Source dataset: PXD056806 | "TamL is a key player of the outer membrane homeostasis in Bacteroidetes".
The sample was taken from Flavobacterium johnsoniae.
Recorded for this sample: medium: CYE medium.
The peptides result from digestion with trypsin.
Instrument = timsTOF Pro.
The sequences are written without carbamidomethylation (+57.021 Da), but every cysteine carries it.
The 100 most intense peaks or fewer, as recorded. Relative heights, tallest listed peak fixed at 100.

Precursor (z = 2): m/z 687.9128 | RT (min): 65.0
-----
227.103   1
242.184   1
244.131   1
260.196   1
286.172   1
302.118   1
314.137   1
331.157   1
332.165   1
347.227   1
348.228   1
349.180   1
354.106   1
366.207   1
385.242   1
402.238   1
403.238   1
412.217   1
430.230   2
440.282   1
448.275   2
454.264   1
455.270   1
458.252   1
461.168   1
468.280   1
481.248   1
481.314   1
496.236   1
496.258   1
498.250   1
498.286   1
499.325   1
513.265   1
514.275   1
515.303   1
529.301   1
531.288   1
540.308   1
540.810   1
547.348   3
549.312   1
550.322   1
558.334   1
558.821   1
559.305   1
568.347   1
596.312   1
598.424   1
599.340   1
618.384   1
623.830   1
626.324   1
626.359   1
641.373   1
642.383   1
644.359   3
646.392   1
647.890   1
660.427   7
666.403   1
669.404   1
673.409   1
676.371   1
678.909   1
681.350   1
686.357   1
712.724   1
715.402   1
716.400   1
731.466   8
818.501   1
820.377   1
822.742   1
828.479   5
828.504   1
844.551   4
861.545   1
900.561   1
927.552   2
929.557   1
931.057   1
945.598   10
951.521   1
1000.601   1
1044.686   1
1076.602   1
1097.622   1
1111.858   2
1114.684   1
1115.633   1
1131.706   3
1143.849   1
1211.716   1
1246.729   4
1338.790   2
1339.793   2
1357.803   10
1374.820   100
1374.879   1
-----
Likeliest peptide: KDSVTLALVTSLK (99%)
Mods: none
Molecular formula: C61H111N15O20
Theoretical neutral mass: 1373.8130 Da
Share of listed intensity explained: 77%
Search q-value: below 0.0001
Observed mass: 1373.811 Da
Order not shown by the fragments: L12-K13
Peak identities: 227.10 = b2-NH3, 244.13 = b2, 260.20 = y2, 314.14 = b3-NH3, 331.16 = b3, 347.23 = y3, 385.24 = internal VTLA, 402.24 = a4, 412.22 = b4-H2O, 430.23 = b4, 448.28 = y4, 455.27 = b9-H2O(2+), 513.27 = b5-H2O, 531.29 = b5, 547.35 = y5, 549.31 = b11-H2O(2+), 626.36 = b6-H2O, 644.36 = b6, 660.43 = y6, 678.91 = parent-H2O(2+), 715.40 = b7, 716.40 = b7 13C, 731.47 = y7, 828.48 = b8, 844.55 = y8, 927.55 = b9, 945.60 = y9, 1097.62 = b11-H2O, 1114.68 = y11-NH3, 1115.63 = b11, 1131.71 = y11, 1246.73 = y12, 1374.82 = parent